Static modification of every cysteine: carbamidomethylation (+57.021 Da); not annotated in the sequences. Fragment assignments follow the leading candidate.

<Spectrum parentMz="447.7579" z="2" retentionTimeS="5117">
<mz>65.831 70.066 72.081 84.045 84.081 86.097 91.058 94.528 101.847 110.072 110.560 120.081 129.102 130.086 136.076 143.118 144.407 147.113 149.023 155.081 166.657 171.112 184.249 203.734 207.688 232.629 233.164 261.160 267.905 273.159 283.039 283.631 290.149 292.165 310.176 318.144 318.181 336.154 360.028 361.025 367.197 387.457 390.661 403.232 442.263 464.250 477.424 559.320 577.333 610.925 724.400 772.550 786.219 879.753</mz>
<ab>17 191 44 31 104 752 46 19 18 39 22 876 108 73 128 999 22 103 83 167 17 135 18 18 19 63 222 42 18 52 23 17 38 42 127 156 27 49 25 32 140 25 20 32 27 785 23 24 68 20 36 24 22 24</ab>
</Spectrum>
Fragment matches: 147.11 (y1), 310.18 (y2), 367.20 (y3), 464.25 (y4), 232.63 (y4++), 577.33 (y5), 724.40 (y6), 171.11 (b2), 318.18 (b3), 129.10 (y1-H2O), 130.09 (y1-NH3), 292.17 (y2-H2O), 143.12 (a2), 155.08 (int PG), 233.16 (int LF-CO), 261.16 (int LF), 318.14 (int PGY), 70.07 (imm P), 84.08 (imm K-NH3), 86.10 (imm L/I), 120.08 (imm F), 136.08 (imm Y)
Rank 1: GLFLPGYK (confidence 99%)
Modifications: none; Monoisotopic mass: 893.5011 Da; Precursor mass error: +0.2 ppm; Intensity explained: 85%; Backbone bonds with an ion: 6 of 7; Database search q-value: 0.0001

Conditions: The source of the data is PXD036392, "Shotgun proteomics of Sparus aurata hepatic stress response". The sample is from Sparus aurata. Conditions of this sample: material: liver; trial: overcrowding; time: 54 days. The sample was digested using trypsin. For these measurements the instrument was Q Exactive.